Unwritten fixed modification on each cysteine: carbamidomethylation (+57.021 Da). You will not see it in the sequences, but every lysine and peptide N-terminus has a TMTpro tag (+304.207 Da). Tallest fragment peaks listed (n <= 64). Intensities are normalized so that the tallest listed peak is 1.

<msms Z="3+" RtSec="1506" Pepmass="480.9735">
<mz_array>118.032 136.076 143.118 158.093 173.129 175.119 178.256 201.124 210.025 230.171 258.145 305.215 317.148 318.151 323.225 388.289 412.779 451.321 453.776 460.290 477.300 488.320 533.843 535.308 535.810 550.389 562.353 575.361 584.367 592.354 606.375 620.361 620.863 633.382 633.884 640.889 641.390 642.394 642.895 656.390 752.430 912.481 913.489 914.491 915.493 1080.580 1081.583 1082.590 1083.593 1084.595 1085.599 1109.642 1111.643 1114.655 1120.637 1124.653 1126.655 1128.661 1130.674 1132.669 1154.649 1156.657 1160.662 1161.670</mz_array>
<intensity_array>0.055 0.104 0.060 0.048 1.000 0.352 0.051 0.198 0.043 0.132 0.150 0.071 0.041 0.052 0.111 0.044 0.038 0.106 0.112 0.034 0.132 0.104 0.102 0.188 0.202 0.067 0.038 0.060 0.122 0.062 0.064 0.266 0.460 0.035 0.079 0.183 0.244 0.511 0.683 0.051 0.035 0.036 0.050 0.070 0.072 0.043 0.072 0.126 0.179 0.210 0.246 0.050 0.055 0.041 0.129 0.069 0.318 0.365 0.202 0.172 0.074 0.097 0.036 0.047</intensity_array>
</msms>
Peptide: SKEITVR
Posterior probability: 90%
Modifications: only the fixed ones | Molecular formula: C51[13C]14H115N13[15N]4O18 | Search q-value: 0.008 | Order not fixed by the main ion series: S1-K2
Assignments: y1 at 175.119, b3^2 at 477.300, b5^2 at 584.367, y4 at 488.320, b4^2 at 533.843, whole tag at 305.215, b5-H2O^2 at 575.361, y1-NH3 at 158.093, b2^2 at 412.779

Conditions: Sample origin: Mus musculus. Experimental condition: material: heart. Proteolytic enzyme: trypsin. The spectra come from Orbitrap Fusion Lumos, and fragmentation was by HCD.